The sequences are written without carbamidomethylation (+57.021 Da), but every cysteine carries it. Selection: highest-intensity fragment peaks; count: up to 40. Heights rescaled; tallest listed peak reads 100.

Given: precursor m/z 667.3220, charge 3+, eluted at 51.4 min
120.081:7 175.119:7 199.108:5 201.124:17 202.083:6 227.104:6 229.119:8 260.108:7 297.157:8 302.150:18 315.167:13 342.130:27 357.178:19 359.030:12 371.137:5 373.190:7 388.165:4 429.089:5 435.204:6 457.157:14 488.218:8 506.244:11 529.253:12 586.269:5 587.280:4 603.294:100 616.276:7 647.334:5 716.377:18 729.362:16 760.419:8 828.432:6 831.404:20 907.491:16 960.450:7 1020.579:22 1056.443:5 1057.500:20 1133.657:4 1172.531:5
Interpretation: DLQMQLVDPEDIPAMER
Match confidence: confident, 99%
Monoisotopic mass: 1998.9391 Da
Matched intensity: 76%
From protein: Myomegalin (PDE4DIP, Q5VU43)
Location: 813-829
Species: Homo sapiens
Neutral mass: 1998.944 Da
Identified fragments:
ion	m/z
y1	175.119
internal PE-CO	199.108
a2	201.124
internal PE	227.104
b2	229.119
internal QM	260.108
y5^2+	302.150
internal DPE	342.130
b3	357.178
internal LQM	373.190
internal QMQ	388.165
y3	435.204
internal DPED	457.157
b4	488.218
y4	506.244
y9^2+	529.253
y5-NH3	586.269
y5	603.294
b5	616.276
y6	716.377
b6	729.362
b7	828.432
y7	831.404
y8	960.450
y9	1057.500
y10	1172.531

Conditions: Sample origin: Homo sapiens. Enzyme used for proteolysis: trypsin. Precursors were fragmented using HCD.